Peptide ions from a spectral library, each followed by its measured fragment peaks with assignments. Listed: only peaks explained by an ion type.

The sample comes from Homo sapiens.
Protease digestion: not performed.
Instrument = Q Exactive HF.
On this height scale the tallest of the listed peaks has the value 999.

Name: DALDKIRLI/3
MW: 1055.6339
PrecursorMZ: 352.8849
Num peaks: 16
84.081 69 imm K-NH3
86.097 585 imm L/I
88.040 225 a1
132.102 29 y1
159.077 514 a2
187.072 112 b2
244.129 53 int DK
370.245 91 y6-H2O²⁺
401.287 195 y3
426.789 32 y7-H2O²⁺
514.371 501 y4
625.438 122 y5-NH3
642.465 548 y5
757.490 999 y6
870.575 512 y7
941.609 75 y8
Match probability: 0.99

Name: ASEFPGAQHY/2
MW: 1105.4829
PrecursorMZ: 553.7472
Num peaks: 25
84.045 35 imm E-H2O
102.055 132 imm E
110.072 46 imm H
120.081 89 imm F
131.082 57 a2
136.076 116 imm Y
141.066 107 b2-H2O
159.076 89 b2
182.081 47 y1
189.087 18 int SE-CO
199.072 32 int SE-H2O
217.082 36 int SE
249.123 36 int EF-CO
270.108 297 b3-H2O
277.117 18 int EF
288.118 101 b3
319.140 132 y2
354.177 65 int PGAQ
364.150 26 int SEF
430.172 30 y3-NH3
491.235 137 int PGAQH
518.234 24 y4
575.257 98 y5
672.309 999 y6
819.377 150 y7
Match probability: 0.99

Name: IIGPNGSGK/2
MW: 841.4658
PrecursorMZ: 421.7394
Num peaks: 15
84.081 46 imm K-NH3
86.097 999 imm L/I
129.102 80 y1-H2O
171.113 25 int IG
199.180 649 a2
227.175 136 b2
269.124 14 int GPN
291.166 14 y3
348.187 67 y4
365.195 15 y8²⁺
462.230 42 y5
559.285 150 y6
598.293 45 y7-H2O
616.304 753 y7
729.389 81 y8
Match probability: 0.99